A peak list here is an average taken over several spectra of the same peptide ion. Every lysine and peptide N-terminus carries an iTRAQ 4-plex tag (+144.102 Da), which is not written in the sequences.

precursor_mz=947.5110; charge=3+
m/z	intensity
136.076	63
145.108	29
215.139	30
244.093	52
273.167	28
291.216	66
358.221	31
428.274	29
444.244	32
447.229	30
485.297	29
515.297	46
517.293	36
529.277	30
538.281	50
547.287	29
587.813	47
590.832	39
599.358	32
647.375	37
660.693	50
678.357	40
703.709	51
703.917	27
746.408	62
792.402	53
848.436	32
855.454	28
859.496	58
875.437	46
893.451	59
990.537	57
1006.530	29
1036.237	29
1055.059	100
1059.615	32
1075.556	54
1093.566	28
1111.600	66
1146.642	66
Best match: QIEYNTISVAFGNLSSILFNGHK
Match confidence: 99%
PTMs: only the fixed ones
Monoisotopic mass: 2839.5112 Da
Intensity explained: 49%
Backbone bonds with an ion: 14 of 22
Peak assignments: 291.216 is y1, 1146.642 is y9, 136.076 is imm(Y), 746.408 is y5, 893.451 is b6, 859.496 is y6, 1075.556 is b8-H2O, 792.402 is b5, 875.437 is b6-H2O, 515.297 is b3, 678.357 is b4, 1059.615 is y8, 215.139 is internal TI, 1006.530 is b7, 485.297 is y3, 145.108 is whole tag, 428.274 is y2, 1093.566 is b8, 273.167 is b1

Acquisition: The specimen is from Plasmodium falciparum. These are HCD spectra.